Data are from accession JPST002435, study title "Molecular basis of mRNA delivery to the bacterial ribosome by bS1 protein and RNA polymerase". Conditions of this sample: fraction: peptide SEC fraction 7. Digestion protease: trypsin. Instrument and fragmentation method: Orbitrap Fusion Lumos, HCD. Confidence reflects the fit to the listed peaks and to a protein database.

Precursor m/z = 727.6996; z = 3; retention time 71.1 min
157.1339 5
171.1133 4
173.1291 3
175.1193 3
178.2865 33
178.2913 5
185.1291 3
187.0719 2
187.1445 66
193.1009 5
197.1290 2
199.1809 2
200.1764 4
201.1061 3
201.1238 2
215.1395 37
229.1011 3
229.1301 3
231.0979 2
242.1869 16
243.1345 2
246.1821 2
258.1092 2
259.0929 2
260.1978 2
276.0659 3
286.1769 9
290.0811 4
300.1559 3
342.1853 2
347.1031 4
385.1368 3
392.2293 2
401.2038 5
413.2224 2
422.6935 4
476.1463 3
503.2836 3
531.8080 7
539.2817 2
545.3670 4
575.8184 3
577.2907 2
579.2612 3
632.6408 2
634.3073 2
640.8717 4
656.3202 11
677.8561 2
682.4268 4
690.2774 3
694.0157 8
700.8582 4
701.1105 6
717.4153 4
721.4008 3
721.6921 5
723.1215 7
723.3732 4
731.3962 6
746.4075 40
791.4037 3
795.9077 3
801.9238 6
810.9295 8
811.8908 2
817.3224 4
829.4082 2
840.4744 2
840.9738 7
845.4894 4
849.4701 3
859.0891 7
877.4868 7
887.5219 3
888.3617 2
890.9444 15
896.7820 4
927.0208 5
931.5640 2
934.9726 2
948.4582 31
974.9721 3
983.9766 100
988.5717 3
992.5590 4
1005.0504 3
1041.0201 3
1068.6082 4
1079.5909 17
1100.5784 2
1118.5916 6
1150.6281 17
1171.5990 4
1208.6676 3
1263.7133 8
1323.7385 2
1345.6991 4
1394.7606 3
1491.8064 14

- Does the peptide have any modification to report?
  Yes. On the peptide: carbamidomethylation on C5.

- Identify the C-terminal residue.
  The residue is lysine (K).

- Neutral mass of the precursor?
  2180.077 Da, obtained as 3 × (m/z − 1.00728).

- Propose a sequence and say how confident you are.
  1. TLADC[Carbamidomethyl]EPMLASFYHATLLK, probability 99%

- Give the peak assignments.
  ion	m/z
y2	260.1978
y3 2+	187.1445
y5	545.3670
y6	682.4268
y7	845.4894
y8	992.5590
y9	1079.5909
y10	1150.6281
y10 2+	575.8184
y11	1263.7133
y12	1394.7606
y13	1491.8064
y13 2+	746.4075
y14 2+	810.9295
y15 2+	890.9444
y16 2+	948.4582
y16 3+	632.6408
y17 2+	983.9766
y17 3+	656.3202
y18 3+	694.0157
b2	215.1395
b3	286.1769
b4	401.2038
b6	690.2774
y2-H2O	242.1869
y14-H2O 2+	801.9238
y17-H2O 2+	974.9721
b2-H2O	197.1290
precursor-H2O 3+	721.6921
LA-CO internal	157.1339
LA internal	185.1291
AD internal	187.0719
PM-CO internal	201.1061
PM internal	229.1011
DC[Carbamidomethyl] internal	276.0659
C[Carbamidomethyl]E internal	290.0811
LAD internal	300.1559
PML internal	342.1853
ADC[Carbamidomethyl] internal	347.1031
PMLA internal	413.2224
ADC[Carbamidomethyl]E internal	476.1463